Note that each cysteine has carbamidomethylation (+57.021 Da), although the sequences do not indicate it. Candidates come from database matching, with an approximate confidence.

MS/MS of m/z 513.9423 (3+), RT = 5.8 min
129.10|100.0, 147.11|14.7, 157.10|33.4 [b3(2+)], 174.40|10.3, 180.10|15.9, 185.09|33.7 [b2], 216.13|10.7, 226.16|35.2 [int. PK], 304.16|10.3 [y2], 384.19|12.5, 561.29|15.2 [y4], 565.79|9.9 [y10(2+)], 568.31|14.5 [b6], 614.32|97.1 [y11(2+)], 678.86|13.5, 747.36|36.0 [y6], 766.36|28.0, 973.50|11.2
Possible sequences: {"SPKPSAPKGEKEER": "99%"}
Modified residues: none | Elemental formula: C65H110N20O23 | Calculated mass: 1538.8053 Da | Backbone bonds with an ion: 7 of 13 | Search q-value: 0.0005 | Observed mass: 1538.805 Da

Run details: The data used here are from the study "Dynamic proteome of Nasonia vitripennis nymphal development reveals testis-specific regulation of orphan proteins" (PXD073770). Source species: Nasonia vitripennis. The digesting enzyme was trypsin. Acquired on Q Exactive HF.